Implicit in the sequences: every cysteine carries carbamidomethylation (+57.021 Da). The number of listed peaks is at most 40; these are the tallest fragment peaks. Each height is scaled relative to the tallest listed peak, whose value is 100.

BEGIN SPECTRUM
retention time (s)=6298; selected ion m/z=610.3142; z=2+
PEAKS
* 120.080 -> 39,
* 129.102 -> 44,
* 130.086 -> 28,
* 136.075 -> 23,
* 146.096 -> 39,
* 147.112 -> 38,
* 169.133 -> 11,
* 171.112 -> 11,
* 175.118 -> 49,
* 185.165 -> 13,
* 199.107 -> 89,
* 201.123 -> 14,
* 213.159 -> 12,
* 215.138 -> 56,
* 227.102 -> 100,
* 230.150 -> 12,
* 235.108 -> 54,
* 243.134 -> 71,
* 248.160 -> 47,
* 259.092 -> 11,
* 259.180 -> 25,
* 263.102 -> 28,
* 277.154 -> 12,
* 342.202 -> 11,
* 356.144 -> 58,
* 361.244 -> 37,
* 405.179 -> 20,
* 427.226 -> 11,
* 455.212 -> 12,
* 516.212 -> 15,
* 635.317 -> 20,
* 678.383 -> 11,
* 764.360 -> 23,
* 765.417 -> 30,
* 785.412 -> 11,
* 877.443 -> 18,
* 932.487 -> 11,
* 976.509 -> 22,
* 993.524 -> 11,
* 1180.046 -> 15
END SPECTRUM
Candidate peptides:
  PEEVSSMVLTK: 99%
Chemical formula: C52H90N12O19S | Precursor error: -2.2 ppm | Intensity explained: 54% | Bonds covered: 7 of 10 | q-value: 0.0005 | Protein: Heat shock cognate 71 kDa protein (HSPA8, P11142) | Observed mass: 1218.614 Da | Cleavage: one end was not made by the enzyme
What each peak is: 129.102 is y1-H2O, 130.086 is y1-NH3, 147.112 is y1, 185.165 is int(VL-CO), 199.107 is a2, 213.159 is int(VL), 215.138 is int(LT), 227.102 is b2, 230.150 is y2-H2O, 248.160 is y2, 259.092 is int(EE), 356.144 is b3, 361.244 is y3, 405.179 is int(VSSM), 455.212 is b4, 678.383 is y6, 765.417 is y7, 993.524 is y9

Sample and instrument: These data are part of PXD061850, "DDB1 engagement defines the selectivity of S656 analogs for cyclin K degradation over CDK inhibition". The sample material stems from Homo sapiens. Conditions of this sample: strain: OCI-AML5; material: cells. Enzymatic digestion was performed using trypsin. Instrument: Q Exactive HF, HCD.